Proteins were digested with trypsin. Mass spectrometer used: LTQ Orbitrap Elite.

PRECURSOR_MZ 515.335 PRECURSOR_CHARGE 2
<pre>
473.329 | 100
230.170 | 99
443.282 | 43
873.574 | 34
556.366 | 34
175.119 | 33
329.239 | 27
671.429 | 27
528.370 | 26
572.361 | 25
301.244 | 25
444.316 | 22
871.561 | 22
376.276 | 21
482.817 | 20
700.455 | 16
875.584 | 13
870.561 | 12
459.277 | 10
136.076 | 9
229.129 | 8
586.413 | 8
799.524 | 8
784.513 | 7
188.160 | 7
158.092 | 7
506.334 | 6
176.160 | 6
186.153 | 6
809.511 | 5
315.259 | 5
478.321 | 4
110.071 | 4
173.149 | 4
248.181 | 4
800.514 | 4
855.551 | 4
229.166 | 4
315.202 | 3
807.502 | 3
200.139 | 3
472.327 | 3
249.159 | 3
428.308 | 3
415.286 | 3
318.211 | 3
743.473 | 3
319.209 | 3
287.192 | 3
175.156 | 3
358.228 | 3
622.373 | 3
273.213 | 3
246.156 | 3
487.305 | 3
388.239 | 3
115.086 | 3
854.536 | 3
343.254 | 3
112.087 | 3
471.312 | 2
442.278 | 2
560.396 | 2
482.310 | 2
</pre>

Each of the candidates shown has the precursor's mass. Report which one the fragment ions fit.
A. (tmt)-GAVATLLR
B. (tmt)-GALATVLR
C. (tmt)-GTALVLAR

C, peptide (tmt)-GTALVLAR. Matched b and y ion counts: 5 for A, 6 for B and 10 for C.

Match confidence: secure
Peak identities: y(1) at 175.119; y(2) at 246.156; y(7) at 743.473; b(1) at 287.192; b(2) at 388.239; b(3) at 459.277; b(4) at 572.361; b(5) at 671.429; b(6) at 784.513; b(7) at 855.551; y(1)-NH3 at 158.092; y(2)-NH3 at 229.129; precursor-H2O²⁺ at 506.334; immonium R-NH3 at 112.087; intact tag at 230.170